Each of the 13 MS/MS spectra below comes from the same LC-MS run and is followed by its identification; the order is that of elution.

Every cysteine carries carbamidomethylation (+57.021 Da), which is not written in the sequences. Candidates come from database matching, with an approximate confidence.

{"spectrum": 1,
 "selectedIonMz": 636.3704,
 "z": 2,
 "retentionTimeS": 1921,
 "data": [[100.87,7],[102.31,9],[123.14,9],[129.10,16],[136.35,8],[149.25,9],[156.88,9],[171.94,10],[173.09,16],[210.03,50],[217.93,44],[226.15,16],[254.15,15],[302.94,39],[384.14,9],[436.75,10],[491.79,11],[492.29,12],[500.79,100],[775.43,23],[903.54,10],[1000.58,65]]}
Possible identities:
1. ATVPKTEIREK | 90%
Fragment annotation: [(129.10, "y1-H2O"), (173.09, "b2"), (226.15, "int. PK"), (254.15, "b3-H2O"), (491.79, "y8-H2O 2+"), (492.29, "y8-H2O 2+ 13C"), (500.79, "y8 2+"), (775.43, "y6"), (1000.58, "y8")]

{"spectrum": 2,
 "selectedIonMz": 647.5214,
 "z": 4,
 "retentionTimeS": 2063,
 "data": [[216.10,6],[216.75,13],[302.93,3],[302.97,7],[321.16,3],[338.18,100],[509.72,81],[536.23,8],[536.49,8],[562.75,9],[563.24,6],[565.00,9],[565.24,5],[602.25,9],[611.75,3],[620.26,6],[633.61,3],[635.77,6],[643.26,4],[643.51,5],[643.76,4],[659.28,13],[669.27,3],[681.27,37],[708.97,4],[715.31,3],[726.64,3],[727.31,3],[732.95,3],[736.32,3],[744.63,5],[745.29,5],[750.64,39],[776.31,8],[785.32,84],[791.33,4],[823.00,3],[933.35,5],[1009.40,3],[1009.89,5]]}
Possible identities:
1. SQDDGGENRSRDHDYRDMDYR | 90%
Fragment annotation: [(216.10, "b2"), (321.16, "y2-NH3"), (338.18, "y2"), (509.72, "y7 2+"), (633.61, "y14 3+"), (635.77, "y9 2+"), (643.26, "prec-NH3 4+"), (643.51, "prec-NH3 4+ 13C"), (643.76, "prec-NH3 4+ 13C2"), (659.28, "b12 2+"), (681.27, "y5-H2O"), (750.64, "b19 3+"), (776.31, "b14-H2O 2+"), (785.32, "b14 2+"), (791.33, "y19 3+")]

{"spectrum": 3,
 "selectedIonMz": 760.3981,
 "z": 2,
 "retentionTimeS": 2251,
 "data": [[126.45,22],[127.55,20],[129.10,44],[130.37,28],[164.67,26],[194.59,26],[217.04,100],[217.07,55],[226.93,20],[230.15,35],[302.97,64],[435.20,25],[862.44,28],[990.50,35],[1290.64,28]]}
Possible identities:
1. TKTAQQIAKDMER | 90%
Fragment annotation: [(230.15, "b2"), (435.20, "y3"), (862.44, "y7"), (990.50, "y8"), (1290.64, "y11")]

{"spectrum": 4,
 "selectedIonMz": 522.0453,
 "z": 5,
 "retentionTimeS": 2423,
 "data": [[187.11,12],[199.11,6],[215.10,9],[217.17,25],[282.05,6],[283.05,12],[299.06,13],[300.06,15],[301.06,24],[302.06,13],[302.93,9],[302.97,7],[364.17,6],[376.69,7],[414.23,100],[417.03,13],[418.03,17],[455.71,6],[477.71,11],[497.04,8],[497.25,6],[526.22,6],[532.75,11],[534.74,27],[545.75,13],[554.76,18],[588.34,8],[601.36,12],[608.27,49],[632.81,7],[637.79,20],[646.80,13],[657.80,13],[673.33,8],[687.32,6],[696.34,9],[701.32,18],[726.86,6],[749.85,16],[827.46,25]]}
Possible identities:
1. ERERDHSPTPSVFNSDEERYR | 90%
Fragment annotation: [(376.69, "y5 2+"), (455.71, "b7 2+"), (477.71, "y7 2+"), (526.22, "y8-NH3 2+"), (534.74, "y8 2+"), (545.75, "b9-H2O 2+"), (554.76, "b9 2+"), (608.27, "y9 2+"), (637.79, "b11-H2O 2+"), (646.80, "b11 2+"), (657.80, "y10 2+"), (687.32, "b12-H2O 2+"), (696.34, "b12 2+"), (701.32, "y11 2+"), (749.85, "y12 2+")]

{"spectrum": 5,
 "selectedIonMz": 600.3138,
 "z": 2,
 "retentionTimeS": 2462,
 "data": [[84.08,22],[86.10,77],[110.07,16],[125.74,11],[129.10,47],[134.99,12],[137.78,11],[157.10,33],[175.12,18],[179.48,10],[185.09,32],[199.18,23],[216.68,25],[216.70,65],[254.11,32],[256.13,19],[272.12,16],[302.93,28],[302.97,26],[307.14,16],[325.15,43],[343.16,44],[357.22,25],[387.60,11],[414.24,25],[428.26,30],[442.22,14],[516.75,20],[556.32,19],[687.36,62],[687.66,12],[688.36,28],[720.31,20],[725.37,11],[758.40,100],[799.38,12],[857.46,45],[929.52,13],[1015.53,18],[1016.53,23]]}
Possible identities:
1. SPASLKAHTCK | 90%
Fragment annotation: [(84.08, "Imm-K-NH3"), (86.10, "Imm-L/I"), (110.07, "Imm-H"), (129.10, "y1-H2O"), (157.10, "a2"), (185.09, "b2"), (256.13, "b3"), (307.14, "y2"), (325.15, "b4-H2O"), (343.16, "b4"), (857.46, "y7"), (1015.53, "y9"), (1016.53, "y9 13C")]

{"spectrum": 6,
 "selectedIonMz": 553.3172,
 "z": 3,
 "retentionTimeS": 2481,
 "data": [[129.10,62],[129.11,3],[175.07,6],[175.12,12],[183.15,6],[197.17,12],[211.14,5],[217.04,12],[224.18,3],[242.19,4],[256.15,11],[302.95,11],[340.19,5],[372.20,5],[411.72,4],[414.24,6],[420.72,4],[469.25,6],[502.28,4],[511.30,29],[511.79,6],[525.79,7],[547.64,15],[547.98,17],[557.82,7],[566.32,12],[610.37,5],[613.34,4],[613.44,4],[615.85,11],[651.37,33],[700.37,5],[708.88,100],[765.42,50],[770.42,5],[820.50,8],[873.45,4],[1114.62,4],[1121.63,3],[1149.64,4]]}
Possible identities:
1. KIDAVQLSNSTVARR | 99%
Fragment annotation: [(129.11, "Imm-R"), (175.12, "y1"), (224.18, "b2-H2O"), (242.19, "b2"), (340.19, "b3-NH3"), (502.28, "y9 2+"), (547.64, "prec-NH3 3+"), (547.98, "prec-NH3 3+ 13C"), (566.32, "y10 2+"), (615.85, "y11 2+"), (651.37, "y12 2+"), (700.37, "y13-NH3 2+"), (708.88, "y13 2+"), (765.42, "y14 2+"), (873.45, "y8-NH3")]

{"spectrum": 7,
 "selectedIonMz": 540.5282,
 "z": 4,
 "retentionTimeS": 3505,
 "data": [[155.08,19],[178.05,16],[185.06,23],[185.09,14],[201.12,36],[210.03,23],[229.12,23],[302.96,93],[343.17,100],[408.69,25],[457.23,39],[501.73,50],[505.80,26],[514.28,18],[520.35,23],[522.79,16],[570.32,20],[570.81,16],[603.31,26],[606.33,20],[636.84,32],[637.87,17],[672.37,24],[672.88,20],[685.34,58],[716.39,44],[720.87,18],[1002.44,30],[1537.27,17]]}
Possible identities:
1. YRHLDMADLEAKLQEAQK | 99%
Fragment annotation: [(229.12, "b3 2+"), (343.17, "b5 2+"), (408.69, "b6 2+"), (457.23, "b3"), (501.73, "b8 2+"), (514.28, "y9-NH3 2+"), (522.79, "y9 2+"), (570.32, "b4"), (570.81, "y10-NH3 2+"), (603.31, "y5"), (636.84, "y11 2+"), (672.37, "y12 2+"), (685.34, "b5"), (716.39, "y6"), (1002.44, "b8")]

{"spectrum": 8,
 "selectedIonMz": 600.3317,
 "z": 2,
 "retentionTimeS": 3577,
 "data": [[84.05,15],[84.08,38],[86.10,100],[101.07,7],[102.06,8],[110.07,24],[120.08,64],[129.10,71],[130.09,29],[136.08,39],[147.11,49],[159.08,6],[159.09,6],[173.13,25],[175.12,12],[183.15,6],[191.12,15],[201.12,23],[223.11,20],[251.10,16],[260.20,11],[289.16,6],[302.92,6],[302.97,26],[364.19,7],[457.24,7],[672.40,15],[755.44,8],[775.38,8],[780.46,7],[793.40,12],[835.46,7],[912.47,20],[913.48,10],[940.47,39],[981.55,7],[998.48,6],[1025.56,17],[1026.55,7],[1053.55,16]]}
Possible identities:
1. AFSRFPSFLK | 90%
Fragment annotation: [(84.08, "Imm-K-NH3"), (86.10, "Imm-L/I"), (120.08, "Imm-F"), (129.10, "y1-H2O"), (130.09, "y1-NH3"), (147.11, "y1"), (191.12, "a2"), (260.20, "y2"), (775.38, "b7-H2O"), (793.40, "b7"), (912.47, "a8"), (940.47, "b8"), (981.55, "y8"), (1025.56, "a9"), (1053.55, "b9")]

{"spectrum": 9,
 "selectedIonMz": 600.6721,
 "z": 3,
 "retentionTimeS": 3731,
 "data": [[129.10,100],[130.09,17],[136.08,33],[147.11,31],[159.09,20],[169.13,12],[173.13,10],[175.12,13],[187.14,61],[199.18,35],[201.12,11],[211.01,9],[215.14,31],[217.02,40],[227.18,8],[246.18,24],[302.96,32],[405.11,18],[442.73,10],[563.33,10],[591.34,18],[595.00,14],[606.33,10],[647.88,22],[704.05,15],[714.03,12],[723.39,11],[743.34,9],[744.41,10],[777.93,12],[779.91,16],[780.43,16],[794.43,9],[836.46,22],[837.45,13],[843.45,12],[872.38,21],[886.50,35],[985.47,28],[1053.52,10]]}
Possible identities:
1. KLNEQRDILALMEVK | 99%
Fragment annotation: [(129.10, "y1-H2O"), (130.09, "y1-NH3"), (147.11, "y1"), (246.18, "y2"), (442.73, "b7 2+"), (591.34, "b10 2+"), (595.00, "prec-NH3 3+"), (647.88, "b11 2+"), (779.91, "y13 2+"), (836.46, "y14 2+")]

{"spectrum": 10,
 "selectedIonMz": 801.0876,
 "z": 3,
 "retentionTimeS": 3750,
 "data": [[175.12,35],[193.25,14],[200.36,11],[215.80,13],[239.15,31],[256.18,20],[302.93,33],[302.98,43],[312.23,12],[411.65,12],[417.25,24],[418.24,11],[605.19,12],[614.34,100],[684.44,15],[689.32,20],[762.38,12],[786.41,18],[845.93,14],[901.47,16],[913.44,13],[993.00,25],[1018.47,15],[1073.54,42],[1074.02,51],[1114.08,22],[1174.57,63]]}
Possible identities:
1. VRPCVVYGGADIGQQIRDLER | 90%
Fragment annotation: [(175.12, "y1"), (239.15, "b2-NH3"), (256.18, "b2"), (417.25, "y3"), (614.34, "y10 2+"), (845.93, "y15 2+"), (993.00, "b18 2+"), (1073.54, "y19 2+"), (1114.08, "b20 2+"), (1174.57, "b11")]

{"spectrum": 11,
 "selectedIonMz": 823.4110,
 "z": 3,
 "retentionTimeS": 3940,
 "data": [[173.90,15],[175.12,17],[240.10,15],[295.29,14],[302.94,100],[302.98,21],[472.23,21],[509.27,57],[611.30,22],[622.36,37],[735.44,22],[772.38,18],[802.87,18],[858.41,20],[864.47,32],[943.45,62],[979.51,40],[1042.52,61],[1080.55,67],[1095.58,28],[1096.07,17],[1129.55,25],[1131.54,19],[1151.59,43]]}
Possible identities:
1. LAETRENEVSTSATDELLSQFK | 90%
Fragment annotation: [(472.23, "b8 2+"), (509.27, "y4"), (611.30, "y11-NH3 2+"), (622.36, "y5"), (735.44, "y6"), (802.87, "b15 2+"), (858.41, "b16-H2O 2+"), (864.47, "y7"), (943.45, "b8"), (979.51, "y8"), (1042.52, "b9"), (1080.55, "y9"), (1129.55, "b10"), (1151.59, "y10")]

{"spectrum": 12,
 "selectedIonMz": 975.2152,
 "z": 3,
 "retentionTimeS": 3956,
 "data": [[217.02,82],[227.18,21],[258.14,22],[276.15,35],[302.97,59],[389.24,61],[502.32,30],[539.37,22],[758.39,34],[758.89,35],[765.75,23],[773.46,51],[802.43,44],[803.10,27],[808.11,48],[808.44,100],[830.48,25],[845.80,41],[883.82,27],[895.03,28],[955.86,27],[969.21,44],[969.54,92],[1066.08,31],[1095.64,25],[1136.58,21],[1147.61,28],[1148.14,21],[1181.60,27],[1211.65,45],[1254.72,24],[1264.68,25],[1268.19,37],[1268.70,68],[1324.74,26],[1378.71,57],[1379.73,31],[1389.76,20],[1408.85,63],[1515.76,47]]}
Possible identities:
1. RGVIIKGLEEITVHNKDEVYQILEK | 90%
Fragment annotation: [(227.18, "int. II"), (258.14, "y2-H2O"), (276.15, "y2"), (389.24, "y3"), (502.32, "y4"), (539.37, "b5"), (758.39, "y12 2+"), (758.89, "y12 2+ 13C"), (773.46, "b14 2+"), (830.48, "b15 2+"), (969.21, "prec-H2O 3+"), (969.54, "prec-NH3 3+"), (1066.08, "b19 2+"), (1095.64, "b10"), (1136.58, "y9"), (1147.61, "b20 2+"), (1211.65, "b21 2+"), (1264.68, "y10"), (1268.19, "b22 2+"), (1268.70, "b22 2+ 13C"), (1324.74, "b23 2+"), (1378.71, "y11"), (1408.85, "b13"), (1515.76, "y12")]

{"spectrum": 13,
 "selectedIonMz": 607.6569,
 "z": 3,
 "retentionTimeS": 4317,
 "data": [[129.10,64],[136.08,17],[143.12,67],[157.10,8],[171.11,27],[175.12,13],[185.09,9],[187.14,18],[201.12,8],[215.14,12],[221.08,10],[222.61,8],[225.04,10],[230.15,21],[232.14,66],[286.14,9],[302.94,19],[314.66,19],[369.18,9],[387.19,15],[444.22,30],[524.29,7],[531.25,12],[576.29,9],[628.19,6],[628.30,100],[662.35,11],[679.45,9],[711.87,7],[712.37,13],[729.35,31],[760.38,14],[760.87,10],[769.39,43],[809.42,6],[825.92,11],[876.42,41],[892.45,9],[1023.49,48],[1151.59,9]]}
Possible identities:
1. GLIDGLTKFFTPSPDGR | 99%
Fragment annotation: [(143.12, "a2"), (157.10, "int. PS-CO"), (171.11, "b2"), (175.12, "y1"), (185.09, "int. PS"), (187.14, "int. LT-CO"), (215.14, "int. LT"), (222.61, "y4 2+"), (230.15, "int. TK"), (232.14, "y2"), (286.14, "int. IDG"), (314.66, "y6 2+"), (387.19, "int. DGLT"), (444.22, "y4"), (524.29, "int. TKFF"), (531.25, "y5"), (576.29, "y10 2+"), (628.30, "y6"), (711.87, "y13 2+"), (729.35, "y7"), (760.38, "y14-H2O 2+"), (760.87, "y14-NH3 2+"), (769.39, "y14 2+"), (825.92, "y15 2+"), (876.42, "y8"), (1023.49, "y9"), (1151.59, "y10")]

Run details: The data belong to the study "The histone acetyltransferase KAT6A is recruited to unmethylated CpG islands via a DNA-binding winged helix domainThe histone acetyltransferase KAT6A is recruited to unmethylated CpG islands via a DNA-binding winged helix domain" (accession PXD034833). The biological source of the sample is Homo sapiens. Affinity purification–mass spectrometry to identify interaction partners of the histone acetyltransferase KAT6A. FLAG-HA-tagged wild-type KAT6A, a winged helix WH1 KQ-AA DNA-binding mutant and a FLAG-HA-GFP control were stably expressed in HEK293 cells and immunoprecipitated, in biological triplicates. Conditions of this sample: strain: HEK293; material: cells; extract: FLAG immunoprecipitation. The proteins underwent trypsin digestion. Instrument used: Q Exactive HF. Fragmentation used: HCD.